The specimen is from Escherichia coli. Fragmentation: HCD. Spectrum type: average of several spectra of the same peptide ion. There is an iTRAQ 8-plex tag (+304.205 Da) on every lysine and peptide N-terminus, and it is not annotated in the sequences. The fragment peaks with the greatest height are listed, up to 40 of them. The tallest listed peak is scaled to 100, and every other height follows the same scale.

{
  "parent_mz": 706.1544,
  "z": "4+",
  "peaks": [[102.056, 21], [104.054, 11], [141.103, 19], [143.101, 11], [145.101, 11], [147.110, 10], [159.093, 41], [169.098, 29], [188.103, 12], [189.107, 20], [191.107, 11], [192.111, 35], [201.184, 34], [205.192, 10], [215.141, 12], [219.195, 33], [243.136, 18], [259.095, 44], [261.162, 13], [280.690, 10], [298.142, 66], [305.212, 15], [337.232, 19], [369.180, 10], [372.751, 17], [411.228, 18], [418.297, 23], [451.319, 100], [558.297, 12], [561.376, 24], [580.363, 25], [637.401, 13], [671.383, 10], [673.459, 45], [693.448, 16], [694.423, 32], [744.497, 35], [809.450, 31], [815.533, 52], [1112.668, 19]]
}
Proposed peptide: LAAIAAPAEIFLLEDGIDGWK (confidence 90%)
Calculated mass: 2820.5887 Da; Share of listed intensity explained: 55%; Source protein: Thiosulfate sulfurtransferase YgaP (ygaP, P55734); Taxon: Escherichia coli; Residues the ladder does not order: A2-I4, P7-E9, I10-I17
Peak assignments: y1 +K 451.32, y2 +W 637.40, y3 +G 694.42, y4 +D 809.45, b1 +L 418.30, b4 +AAI 673.46, b5 +A 744.50, b6 +A 815.53, b9 +PAE 1112.67, internal PAE 298.14, internal APAE 369.18, internal PAEI 411.23, internal PAEIF 558.30, internal PAEIFL 671.38, immonium E 102.06, immonium W 159.09, cleaved tag 305.21